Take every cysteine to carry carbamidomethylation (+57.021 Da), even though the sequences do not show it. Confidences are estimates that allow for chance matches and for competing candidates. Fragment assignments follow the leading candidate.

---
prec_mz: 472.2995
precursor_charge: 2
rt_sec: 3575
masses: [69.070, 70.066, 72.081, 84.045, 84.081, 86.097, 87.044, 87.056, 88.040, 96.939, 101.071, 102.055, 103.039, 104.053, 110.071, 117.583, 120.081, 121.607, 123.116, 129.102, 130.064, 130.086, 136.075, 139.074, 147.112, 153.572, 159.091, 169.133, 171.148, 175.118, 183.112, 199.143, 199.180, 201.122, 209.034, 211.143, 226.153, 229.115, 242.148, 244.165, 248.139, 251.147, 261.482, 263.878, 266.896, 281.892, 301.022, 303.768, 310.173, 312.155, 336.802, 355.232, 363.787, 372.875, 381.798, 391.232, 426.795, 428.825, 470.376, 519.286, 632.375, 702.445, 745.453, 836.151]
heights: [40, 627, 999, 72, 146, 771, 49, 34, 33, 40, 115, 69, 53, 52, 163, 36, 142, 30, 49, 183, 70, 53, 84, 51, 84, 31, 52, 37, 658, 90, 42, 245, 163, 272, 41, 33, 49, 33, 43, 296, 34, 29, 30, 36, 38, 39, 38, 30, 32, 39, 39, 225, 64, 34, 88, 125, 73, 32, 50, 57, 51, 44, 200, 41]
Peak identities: 147.112 [y1], 244.165 [y2], 391.232 [y3], 519.286 [y4], 632.375 [y5], 745.453 [y6], 199.143 [b2], 129.102 [y1-H2O], 130.086 [y1-NH3], 226.153 [y2-H2O], 171.148 [a2], 242.148 [internal-IQ], 355.232 [internal-LIQ], 70.066 [immonium P], 72.081 [immonium V], 84.045 [immonium Q-NH3], 84.081 [immonium K-NH3], 86.097 [immonium L/I], 101.071 [immonium Q], 120.081 [immonium F]
Likeliest peptide: VVLIQFPK
ID confidence: 99%
Modified residues: none; Backbone bonds with an ion: 6 of 7; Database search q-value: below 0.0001; Species: Nitrospira moscoviensis

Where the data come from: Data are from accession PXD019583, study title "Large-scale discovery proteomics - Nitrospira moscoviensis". Origin (species): Nitrospira moscoviensis. Sample conditions: run type: fraction series; strain: M-1; genome: NZ_CP011801.1; material: cells; medium: NOB mineral salts medium with nitrite; setting: membrane bioreactor, steady state; extract: soluble protein fraction, high pH reversed-phase fractionated; fraction: high pH fraction 8. Digestion: trypsin. The mass spectrometer used for acquisition was Q Exactive.